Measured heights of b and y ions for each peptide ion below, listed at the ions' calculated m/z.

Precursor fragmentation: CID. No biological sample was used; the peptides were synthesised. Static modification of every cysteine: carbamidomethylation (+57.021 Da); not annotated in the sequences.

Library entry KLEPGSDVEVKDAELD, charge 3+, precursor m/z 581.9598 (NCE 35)
805.917, 999 b15^2+
749.375, 687 b14^2+
684.854, 153 b13^2+
527.774, 90 b10^2+
478.240, 70 b9^2+
690.330, 54 y6
789.399, 54 y7
247.129, 53 y2
918.441, 43 y8
371.229, 38 b3
727.362, 32 b7
687.325, 31 y13^2+
413.719, 29 b8^2+
808.388, 26 y15^2+
826.430, 25 b8
562.235, 24 y5
459.724, 20 y8^2+
376.171, 20 y3
955.473, 19 b9
1054.542, 17 b10
638.799, 16 y12^2+
395.203, 16 y7^2+
509.259, 14 y9^2+
751.846, 13 y14^2+
468.282, 11 b4
525.303, 11 b5
649.335, 8 b12^2+
566.772, 7 y10^2+
591.822, 6 b11^2+
612.335, 5 b6
364.185, 3 b7^2+
447.209, 3 y4
242.186, 3 b2
1017.510, 1 y9
610.288, 1 y11^2+
263.155, 1 b5^2+
186.118, 1 b3^2+
1182.636, 1 b11
1132.537, 1 y10
1276.590, 1 y12

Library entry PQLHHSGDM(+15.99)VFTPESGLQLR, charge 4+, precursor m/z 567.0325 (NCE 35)
683.814, 999 b12^2+
450.251, 899 y8^2+
796.862, 251 b14^2+
673.399, 195 y6
633.290, 186 b11^2+
337.203, 164 y6^2+
868.888, 160 b16^2+
416.262, 156 y3
531.577, 151 b14^3+
586.367, 141 y5
899.495, 128 y8
529.346, 119 y4
559.756, 111 b10^2+
500.775, 95 y9^2+
560.588, 76 b15^3+
422.529, 73 b11^3+
288.203, 57 y2
802.442, 48 y7
510.222, 40 b9^2+
579.595, 34 b16^3+
840.378, 32 b15^2+
697.670, 31 b19^3+
265.176, 29 y4^2+
1000.542, 22 y9
680.670, 21 y18^3+
436.704, 18 b8^2+
373.506, 15 b10^3+
476.262, 15 b4
293.687, 14 y5^2+
175.119, 13 y1
723.357, 12 y19^3+
488.563, 11 b13^3+
925.431, 10 b17^2+
700.353, 9 b6
226.119, 9 b2
613.320, 8 b5
872.401, 7 b8
350.680, 7 b6^2+
732.340, 7 b13^2+
757.374, 7 b7
597.289, 6 y16^3+
989.460, 6 b18^2+
339.203, 6 b3
340.484, 4 b9^3+
379.191, 4 b7^2+
307.164, 4 b5^2+
826.901, 4 y15^2+
783.385, 3 y14^2+
234.122, 1 b6^3+
205.112, 1 b5^3+
253.130, 1 b7^3+
291.472, 1 b8^3+
1020.502, 1 y18^2+
1118.505, 1 b10
963.960, 1 y17^2+
208.634, 1 y3^2+
1147.611, 1 y10
1046.002, 1 b19^2+
1463.674, 1 b13

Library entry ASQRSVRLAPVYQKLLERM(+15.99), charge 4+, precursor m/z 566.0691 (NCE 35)
728.905, 999 b13^2+
677.365, 427 y5
664.875, 420 b12^2+
792.952, 417 b14^2+
583.344, 366 b11^2+
805.460, 125 y6
451.197, 122 y3
485.283, 99 b9^2+
738.916, 64 y12^2+
533.809, 63 b10^2+
647.374, 62 b17^3+
403.234, 50 y6^2+
699.408, 46 b18^3+
530.268, 42 b5
393.222, 41 b7^2+
322.154, 39 y2
646.855, 32 y10^2+
339.186, 31 y5^2+
629.337, 25 b6
399.222, 25 y9^3+
544.980, 17 y13^3+
356.209, 17 b10^3+
785.438, 17 b7
933.519, 15 y7
607.013, 15 y15^3+
449.764, 15 b8^2+
682.374, 14 y11^2+
598.329, 14 y9^2+
443.236, 14 b4
443.586, 14 b12^3+
849.494, 13 b15^2+
659.047, 12 y16^3+
467.263, 10 y7^2+
492.946, 10 y12^3+
222.122, 9 b4^2+
389.232, 8 b11^3+
566.665, 8 b15^3+
455.252, 7 y11^3+
226.102, 7 y3^2+
166.053, 5 y1
282.644, 5 y4^2+
898.522, 4 b8
287.135, 3 b3
970.557, 3 b17^2+
366.199, 3 y8^3+
315.172, 2 b6^2+
866.501, 2 y14^2+
269.158, 2 y6^3+
1066.612, 2 b10
300.179, 2 b8^3+
1096.582, 2 y8
969.559, 1 b9
262.484, 1 b7^3+
1328.743, 1 b12
159.076, 1 b2
1165.680, 1 b11
988.067, 1 y16^2+

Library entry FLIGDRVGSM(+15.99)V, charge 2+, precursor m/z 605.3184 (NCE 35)
836.393, 999 y8
949.477, 975 y9
475.242, 927 y9^2+
261.160, 467 b2
801.462, 378 b7
546.779, 282 b10^2+
702.393, 177 b6
779.372, 171 y7
858.483, 145 b8
508.244, 130 y5
374.244, 129 b3
409.175, 124 y4
664.345, 91 y6
945.515, 89 b9
352.154, 73 y3
531.784, 69 y10^2+
265.122, 56 y2
431.265, 28 b4
473.261, 17 b9^2+
1062.561, 15 y10
1092.551, 9 b10
418.700, 5 y8^2+
401.235, 3 b7^2+
429.745, 2 b8^2+
390.189, 1 y7^2+
332.676, 1 y6^2+

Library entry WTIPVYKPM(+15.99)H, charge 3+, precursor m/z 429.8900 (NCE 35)
444.226, 999 y7^2+
444.753, 999 b7^2+
500.768, 607 y8^2+
493.279, 538 b8^2+
551.292, 317 y9^2+
156.077, 182 y1
400.165, 124 y3
346.165, 92 y5^2+
691.323, 78 y5
288.134, 63 b2
401.218, 49 b3
528.260, 45 y4
887.444, 36 y7
597.340, 28 b5
303.112, 26 y2
888.498, 23 b7
985.551, 23 b8
498.271, 18 b4
264.634, 16 y4^2+
790.392, 7 y6
760.403, 5 b6
152.060, 2 y2^2+

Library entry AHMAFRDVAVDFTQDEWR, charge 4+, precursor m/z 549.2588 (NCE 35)
487.903, 999 b13^3+
680.827, 736 b12^2+
530.589, 634 b14^3+
605.268, 602 y4
607.293, 494 b11^2+
731.351, 454 b13^2+
733.326, 365 y5
490.241, 267 y3
417.691, 235 y6^2+
366.855, 230 b10^3+
367.167, 230 y5^2+
361.198, 199 y2
740.839, 194 y12^2+
611.946, 150 b16^3+
491.225, 141 y7^2+
568.931, 127 b15^3+
795.380, 124 b14^2+
500.245, 114 b9^2+
454.220, 89 b12^3+
708.330, 83 y17^3+
209.103, 81 b2
852.894, 59 b15^2+
917.415, 55 b16^2+
303.138, 52 y4^2+
834.374, 49 y6
464.727, 46 b8^2+
175.119, 36 y1
277.131, 35 b7^3+
598.273, 35 y9^2+
405.198, 35 b11^3+
340.144, 31 b3
683.325, 30 y11^2+
662.644, 28 y16^3+
357.679, 21 b6^2+
415.192, 20 b7^2+
181.103, 19 y2^2+
411.181, 15 b4
633.791, 12 y10^2+
829.377, 11 b7
206.094, 10 b4^2+
558.249, 9 b5
999.483, 9 b9
928.446, 9 b8
310.153, 8 b8^3+
1098.551, 8 b10
981.442, 5 y7
238.788, 3 b6^3+
993.462, 3 y16^2+

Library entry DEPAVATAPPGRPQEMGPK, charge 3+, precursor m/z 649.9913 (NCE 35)
718.869, 999 y14^2+
597.308, 931 y11^2+
852.410, 665 b9
852.448, 665 y17^2+
852.904, 665 b17^2+
683.351, 326 y13^2+
512.235, 320 b5
583.272, 297 b6
755.357, 201 b8
684.320, 199 b7
768.404, 194 y15^2+
432.228, 161 y4
803.922, 151 y16^2+
630.323, 122 b13^2+
561.270, 107 y5
942.483, 105 y8
824.393, 84 b16^2+
245.077, 81 b2
581.796, 72 b12^2+
413.167, 58 b4
786.381, 57 y7
471.745, 55 y8^2+
244.166, 54 y2
694.352, 48 b14^2+
342.130, 43 b3
901.431, 40 b18^2+
500.256, 39 y9^2+
393.694, 39 y7^2+
689.329, 33 y6
758.873, 24 b15^2+
345.168, 22 y6^2+
999.504, 22 y9
949.463, 22 b10
1096.557, 14 y10
1006.484, 8 b11
281.139, 8 y5^2+
301.187, 8 y3
1162.585, 5 b12
1387.696, 3 b14
1516.739, 2 b15

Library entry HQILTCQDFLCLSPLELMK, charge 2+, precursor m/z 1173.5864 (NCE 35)
1350.716, 999 y11
1090.563, 981 y9
1143.525, 951 b9
817.449, 949 y7
1616.756, 937 b13
730.417, 857 y6
996.457, 702 b8
1256.609, 661 b10
1203.648, 558 y10
1529.724, 525 b12
1967.964, 403 y16
930.533, 374 y8
1465.743, 365 y12
1100.534, 352 b18^2+
1854.880, 340 y15
1416.640, 339 b11
1753.832, 291 y14
753.371, 241 b6
978.471, 194 b16^2+
1593.802, 178 y13
1826.893, 169 b15
391.237, 154 y3
984.486, 152 y16^2+
881.430, 147 b7
492.293, 143 b4
520.280, 140 y4
1955.935, 125 b16
593.341, 122 b5
379.209, 88 b3
1035.013, 75 b17^2+
1713.809, 74 b14
797.404, 73 y13^2+
857.408, 66 b14^2+
628.808, 58 b10^2+
765.366, 47 b12^2+
675.862, 44 y11^2+
602.327, 39 y10^2+
633.364, 21 y5
733.375, 18 y12^2+
572.266, 17 b9^2+

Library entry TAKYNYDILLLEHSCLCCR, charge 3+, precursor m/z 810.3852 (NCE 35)
1064.984, 999 y16^2+
983.453, 434 y15^2+
855.327, 194 y6
1129.032, 172 y17^2+
992.386, 157 y7
787.386, 148 y12^2+
787.914, 148 b13^2+
926.431, 128 y14^2+
856.384, 122 b7
1121.428, 119 y8
844.899, 101 y13^2+
768.295, 97 y5
496.697, 88 y7^2+
464.250, 86 b4
1234.513, 62 y9
674.302, 60 y10^2+
1082.552, 51 b9
495.180, 41 y3
608.264, 40 y4
969.468, 40 b8
741.357, 37 b6
730.844, 34 y11^2+
1437.762, 32 b12
561.218, 31 y8^2+
1195.636, 30 b10
617.760, 29 y9^2+
1347.597, 27 y10
578.293, 25 b5
1048.003, 23 b17^2+
911.446, 23 b15^2+
301.187, 22 b3
967.988, 16 b16^2+
1308.720, 16 b11
1128.018, 13 b18^2+
654.864, 11 b11^2+
541.779, 11 b9^2+
831.430, 11 b14^2+
1460.681, 11 y11
719.385, 10 b12^2+
598.322, 10 b10^2+
428.167, 10 y6^2+
1164.550, 9 y18^2+
335.150, 9 y2
485.237, 7 b8^2+
371.182, 5 b6^2+
1574.821, 2 b13
1688.792, 2 y13
304.636, 2 y4^2+
248.094, 1 y3^2+
1661.853, 1 b14

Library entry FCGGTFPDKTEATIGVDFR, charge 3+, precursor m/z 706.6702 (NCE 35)
593.304, 999 y5
905.952, 819 y17^2+
322.187, 360 y2
763.353, 274 b14^2+
898.912, 214 b17^2+
724.873, 208 y13^2+
878.473, 182 y8
807.436, 164 y7
670.265, 138 b6
536.283, 121 y4
656.287, 90 b12^2+
877.441, 83 y16^2+
308.106, 82 b2
798.407, 77 y14^2+
620.769, 77 b11^2+
437.214, 63 y3
676.346, 50 y12^2+
791.864, 46 b15^2+
841.398, 42 b16^2+
523.197, 40 b5
618.833, 37 y11^2+
985.967, 36 y18^2+
1010.440, 35 b9
1007.516, 33 y9
972.446, 30 b18^2+
1240.530, 28 b11
848.931, 28 y15^2+
882.345, 27 b8
1311.567, 26 b12
1108.563, 22 y10
556.247, 21 b10^2+
1111.488, 19 b10
1412.615, 19 b13
353.698, 19 y6^2+
422.149, 17 b4
404.222, 17 y7^2+
554.785, 17 y10^2+
767.318, 15 b7
365.128, 13 b3
504.261, 11 y9^2+
297.156, 3 y5^2+
1236.658, 2 y11
1448.738, 2 y13
219.111, 1 y3^2+
1525.699, 1 b14

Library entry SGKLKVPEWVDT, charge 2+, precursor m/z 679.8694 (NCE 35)
620.340, 999 b11^2+
562.827, 630 b10^2+
613.403, 430 b6
746.336, 354 y6
513.293, 147 b9^2+
1025.578, 110 b9
649.283, 98 y5
845.404, 94 y7
514.335, 85 b5
386.240, 80 b4
1124.646, 79 b10
973.499, 78 y8
1086.583, 72 y9
839.499, 71 b8
607.843, 36 y10^2+
520.240, 33 y4
273.156, 22 b3
710.456, 12 b7
235.092, 12 y2
334.161, 8 y3
636.353, 8 y11^2+
420.253, 5 b8^2+
1239.673, 4 b11
1214.678, 1 y10
487.253, 1 y8^2+
307.205, 1 b6^2+

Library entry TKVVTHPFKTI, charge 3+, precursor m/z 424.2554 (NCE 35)
521.308, 999 y9^2+
303.186, 412 y5^2+
519.808, 266 b9^2+
605.366, 249 y5
230.150, 210 b2
471.774, 176 y8^2+
333.700, 167 b6^2+
570.332, 164 b10^2+
666.393, 157 b6
329.218, 80 b3
233.150, 53 y2
371.716, 53 y6^2+
455.761, 49 b8^2+
529.334, 35 b5
508.313, 27 y4
132.102, 23 y1
361.245, 20 y3
843.472, 19 y7
910.515, 13 b8
742.425, 12 y6
428.287, 8 b4
265.171, 6 b5^2+
382.227, 5 b7^2+
942.541, 1 y8
181.126, 1 y3^2+
165.113, 1 b3^2+
763.446, 1 b7
1041.609, 1 y9
422.240, 1 y7^2+

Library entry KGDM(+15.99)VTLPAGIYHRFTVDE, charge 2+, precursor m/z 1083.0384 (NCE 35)
1009.512, 999 b18^2+
1404.691, 753 y12
1018.991, 206 y18^2+
932.967, 165 y16^2+
951.998, 158 b17^2+
761.386, 141 b7
1066.495, 133 y8
1618.822, 87 y14
1517.775, 80 y13
1236.601, 74 y10
902.464, 68 b16^2+
766.373, 65 y6
903.432, 65 y7
990.480, 53 y17^2+
778.406, 33 b14^2+
859.449, 32 y15^2+
929.476, 31 b9
851.940, 31 b15^2+
1717.891, 28 y15
1399.704, 27 b13
1179.579, 26 y9
702.849, 25 y12^2+
1099.582, 25 b11
986.498, 24 b10
809.915, 22 y14^2+
1262.645, 22 b12
547.254, 18 b5
648.302, 18 b6
1307.638, 18 y11
465.242, 16 b9^2+
1864.926, 16 y16
700.356, 15 b13^2+
858.439, 13 b8
448.186, 8 b4
654.323, 8 y11^2+
463.203, 8 y4
759.391, 8 y13^2+
550.294, 6 b11^2+
610.272, 5 y5
590.293, 4 y9^2+
1555.805, 4 b14
1702.873, 3 b15
362.156, 1 y3
1803.921, 1 b16
301.151, 1 b3